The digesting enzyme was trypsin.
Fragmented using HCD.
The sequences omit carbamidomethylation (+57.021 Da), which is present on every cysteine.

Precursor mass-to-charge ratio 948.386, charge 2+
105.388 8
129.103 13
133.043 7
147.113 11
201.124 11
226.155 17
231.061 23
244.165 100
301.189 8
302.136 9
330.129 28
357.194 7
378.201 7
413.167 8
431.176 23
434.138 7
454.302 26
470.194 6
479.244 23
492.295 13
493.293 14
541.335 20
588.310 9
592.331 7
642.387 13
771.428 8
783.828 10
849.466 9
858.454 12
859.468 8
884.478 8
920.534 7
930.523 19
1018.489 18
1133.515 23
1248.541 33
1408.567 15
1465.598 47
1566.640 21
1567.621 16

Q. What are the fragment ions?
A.
147.113 y1 +K
244.165 y2 +P
454.302 y4 +PI
541.335 y5 +S
642.387 y6 +T
771.428 y7 +E
858.454 y8 +S
1018.489 y9 +C
1133.515 y10 +D
1248.541 y11 +D
1408.567 y12 +C
1465.598 y13 +G
1566.640 y14 +T
783.828 y14 2+
231.061 b2 +DD
330.129 b3 +V
431.176 b4 +T
129.103 y1-H2O
226.155 y2-H2O
413.167 b4-H2O
470.194 b5-H2O
302.136 a3
201.124 internal-VT
133.043 imm C(cam)

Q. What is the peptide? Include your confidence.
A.
* DDVTGCDDCSETSPIPK (0.99)